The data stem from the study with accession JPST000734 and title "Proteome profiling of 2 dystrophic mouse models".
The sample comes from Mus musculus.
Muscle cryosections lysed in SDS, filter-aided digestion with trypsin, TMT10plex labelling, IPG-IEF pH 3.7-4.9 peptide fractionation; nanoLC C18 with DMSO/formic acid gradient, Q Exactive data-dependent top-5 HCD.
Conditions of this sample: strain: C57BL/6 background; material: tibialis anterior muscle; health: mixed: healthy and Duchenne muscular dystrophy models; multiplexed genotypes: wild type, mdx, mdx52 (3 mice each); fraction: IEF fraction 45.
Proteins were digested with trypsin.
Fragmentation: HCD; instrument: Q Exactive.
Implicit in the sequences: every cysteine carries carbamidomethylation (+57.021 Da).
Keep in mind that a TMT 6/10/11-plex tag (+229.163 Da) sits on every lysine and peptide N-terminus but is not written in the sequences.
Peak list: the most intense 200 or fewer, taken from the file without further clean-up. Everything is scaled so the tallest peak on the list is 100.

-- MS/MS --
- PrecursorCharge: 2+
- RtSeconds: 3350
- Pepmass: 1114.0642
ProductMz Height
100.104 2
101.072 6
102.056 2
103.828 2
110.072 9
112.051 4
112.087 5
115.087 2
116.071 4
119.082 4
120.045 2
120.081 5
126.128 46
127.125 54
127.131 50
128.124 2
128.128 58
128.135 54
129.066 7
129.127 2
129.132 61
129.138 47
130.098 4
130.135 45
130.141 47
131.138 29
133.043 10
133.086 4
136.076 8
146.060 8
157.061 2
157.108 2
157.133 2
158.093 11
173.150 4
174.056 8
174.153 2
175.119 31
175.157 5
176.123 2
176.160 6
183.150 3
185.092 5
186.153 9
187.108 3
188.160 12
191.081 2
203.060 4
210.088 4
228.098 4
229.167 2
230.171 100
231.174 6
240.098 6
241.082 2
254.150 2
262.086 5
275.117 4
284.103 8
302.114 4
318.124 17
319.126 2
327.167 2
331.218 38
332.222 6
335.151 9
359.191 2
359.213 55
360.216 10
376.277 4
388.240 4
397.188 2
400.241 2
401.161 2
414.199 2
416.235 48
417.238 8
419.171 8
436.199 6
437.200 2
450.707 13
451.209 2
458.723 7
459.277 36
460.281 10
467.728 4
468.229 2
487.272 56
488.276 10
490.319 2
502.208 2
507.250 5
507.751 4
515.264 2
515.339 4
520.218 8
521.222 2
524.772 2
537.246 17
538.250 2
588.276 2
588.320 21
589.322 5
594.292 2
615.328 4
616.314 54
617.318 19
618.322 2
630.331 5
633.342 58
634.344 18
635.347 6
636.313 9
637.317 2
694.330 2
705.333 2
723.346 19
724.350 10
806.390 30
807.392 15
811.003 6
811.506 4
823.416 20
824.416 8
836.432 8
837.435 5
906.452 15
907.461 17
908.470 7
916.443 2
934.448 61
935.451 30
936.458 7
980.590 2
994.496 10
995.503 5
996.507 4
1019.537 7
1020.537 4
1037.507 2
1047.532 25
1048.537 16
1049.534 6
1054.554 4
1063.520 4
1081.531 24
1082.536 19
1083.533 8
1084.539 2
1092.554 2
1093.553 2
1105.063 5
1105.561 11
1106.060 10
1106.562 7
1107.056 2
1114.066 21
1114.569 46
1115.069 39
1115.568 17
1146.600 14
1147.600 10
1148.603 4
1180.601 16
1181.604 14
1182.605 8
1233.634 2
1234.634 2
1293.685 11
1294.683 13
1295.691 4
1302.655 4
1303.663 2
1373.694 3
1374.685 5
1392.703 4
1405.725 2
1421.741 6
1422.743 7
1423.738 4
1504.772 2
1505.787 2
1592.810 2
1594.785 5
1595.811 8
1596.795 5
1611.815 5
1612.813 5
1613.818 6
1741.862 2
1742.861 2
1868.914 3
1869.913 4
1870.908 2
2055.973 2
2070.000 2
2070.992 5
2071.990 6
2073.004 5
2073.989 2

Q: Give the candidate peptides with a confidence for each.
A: EGAEW(+3.99)QLVSSAISVTTCR
Probability: 0.90
Lower-ranked matches: n/a

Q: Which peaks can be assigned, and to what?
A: 230.171 intact tag, 129.132 reporter, 934.448 b6, 128.128 reporter, 487.272 b3, 359.213 b1, 616.314 b4, 128.135 reporter, 127.125 reporter, 127.131 reporter, 416.235 b2, 129.138 reporter, 130.141 reporter, 1114.569 parent++ iso1, 126.128 reporter, 130.135 reporter, 1115.069 parent++ iso2, 331.218 a1, 459.277 a3, 175.119 y1, 806.390 b5, 935.451 b6 iso1, 131.138 reporter, 1047.532 b7, 1081.531 y10, 588.320 a4, 1114.066 parent++, 617.318 b4 iso1, 1082.536 y10 iso1, 723.346 y6, 907.461 y8, 537.246 y4, 318.124 y2-NH3, 1115.568 parent++ iso3, 1180.601 y11, 1048.537 b7 iso1, 807.392 b5 iso1, 906.452 y16++, 1181.604 y11 iso1, 1146.600 b8, 1294.683 y12 iso1, 1293.685 y12, 158.093 y1-NH3, 1105.561 parent-NH3++, 1147.600 b8 iso1, 1106.060 parent-NH3++ iso1, 724.350 y6 iso1, 460.281 a3 iso1, 360.216 b1 iso1, 488.276 b3 iso1, 133.043 immonium C(cam), 994.496 y9, 335.151 y2, 636.313 y5, 417.238 b2 iso1, 1083.533 y10 iso2, 836.432 y7, 1182.605 y11 iso2, 520.218 y4-NH3, 419.171 y3-NH3, 1019.537 a7, 1422.743 y13 iso1, 129.066 internal GA, 908.470 y8 iso1, 936.458 b6 iso2, 1106.562 parent-NH3++ iso2, 1421.741 y13, 436.199 y3, 101.072 immonium Q, 1049.534 b7 iso2, 231.174 intact tag iso1, 1613.818 y14 iso2, 332.222 a1 iso1, 112.087 immonium R-NH3, 1594.785 y14-NH3, 995.503 y9 iso1, 1611.815 y14, 1612.813 y14 iso1, 589.322 a4 iso1, 262.086 internal TC, 837.435 y7 iso1, 1374.685 b11-NH3, 1105.063 parent-H2O++, 1020.537 a7 iso1, 1869.913 y17 iso1, 388.240 a2, 1302.655 b10-H2O, 996.507 y9 iso2, 1148.603 b8 iso2, 1295.691 y12 iso2, 1063.520 y10-H2O, 1423.738 y13 iso2, 1373.694 b11-H2O, 187.108 internal VS, 1868.914 y17, 521.222 y4-NH3 iso1, 1084.539 y10 iso3, 359.191 internal SSAI, 1233.634 b9, 128.124 reporter, 637.317 y5 iso1, 705.333 y6-H2O, 157.108 y1-H2O, 1303.663 b10-H2O iso1, 538.250 y4 iso1, 129.127 reporter, 437.200 y3 iso1, 319.126 y2-NH3 iso1, 102.056 immonium E, 618.322 b4 iso2, 176.123 y1 iso1, 1870.908 y17 iso2, 1234.634 b9 iso1, 916.443 b6-H2O, 1107.056 parent-NH3++ iso3

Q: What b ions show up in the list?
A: b1, b2, b3, b4, b5, b6, b7, b8 and b9.

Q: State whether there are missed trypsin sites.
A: No site was missed.

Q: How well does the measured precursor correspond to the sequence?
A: Calculated m/z 1114.0649 implies an error of -0.7 ppm.